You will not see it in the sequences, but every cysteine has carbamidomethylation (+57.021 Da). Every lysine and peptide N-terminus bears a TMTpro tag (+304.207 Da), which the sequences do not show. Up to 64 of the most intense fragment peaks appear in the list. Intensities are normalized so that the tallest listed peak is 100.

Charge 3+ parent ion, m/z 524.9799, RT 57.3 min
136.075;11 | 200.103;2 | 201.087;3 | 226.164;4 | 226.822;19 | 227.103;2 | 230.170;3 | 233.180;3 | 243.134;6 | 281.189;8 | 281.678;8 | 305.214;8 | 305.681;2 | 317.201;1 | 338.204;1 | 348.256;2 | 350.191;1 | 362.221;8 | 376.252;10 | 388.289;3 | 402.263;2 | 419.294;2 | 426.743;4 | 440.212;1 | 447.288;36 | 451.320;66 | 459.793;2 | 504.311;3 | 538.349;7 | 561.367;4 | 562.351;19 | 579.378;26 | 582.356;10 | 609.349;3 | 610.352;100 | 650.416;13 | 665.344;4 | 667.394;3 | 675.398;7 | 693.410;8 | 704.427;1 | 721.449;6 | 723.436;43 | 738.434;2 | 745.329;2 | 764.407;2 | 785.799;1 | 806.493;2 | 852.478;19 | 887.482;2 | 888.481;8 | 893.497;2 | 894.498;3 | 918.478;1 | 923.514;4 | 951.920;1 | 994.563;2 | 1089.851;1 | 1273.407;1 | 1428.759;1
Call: AAYLEAAQK (secure)
Chemical formula: C59[13C]14H119N13[15N]4O20
Theoretical neutral mass: 1571.9168 Da
Error: +0.7 ppm
Intensity explained: 76%
Backbone bonds with an ion: 8 of 8
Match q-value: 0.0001
Protein match: ATP synthase subunit b (atpF, Q6MGM3)
Location: 66-74
Neutral mass: 1571.918 Da
Residues whose order the peaks leave open: none
What each peak is:
- 136.075: Y immonium
- 200.103: int(AQ)
- 201.087: int(EA)
- 226.164: y1^2+
- 243.134: int(LE)
- 281.678: y2-17^2+
- 305.214: intact tag
- 317.201: y3-17^2+
- 348.256: a1
- 376.252: b1
- 419.294: a2
- 447.288: b2
- 451.320: y1
- 561.367: y2-18
- 562.351: y2-17
- 579.378: y2
- 582.356: a3
- 610.352: b3
- 650.416: y3
- 704.427: y4-17
- 721.449: y4
- 723.436: b4
- 852.478: b5
- 923.514: b6

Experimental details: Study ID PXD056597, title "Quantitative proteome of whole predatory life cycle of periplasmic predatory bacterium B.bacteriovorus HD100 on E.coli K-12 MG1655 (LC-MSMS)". The sample was prepared from Bdellovibrio bacteriovorus HD100. Conditions of this sample: strain: HD100 and K-12 MG1655; material: cell pellet; genotype: wild type; medium: Ca/HEPES buffer. Enzyme used for proteolysis: trypsin. MS instrument: Orbitrap Fusion Lumos.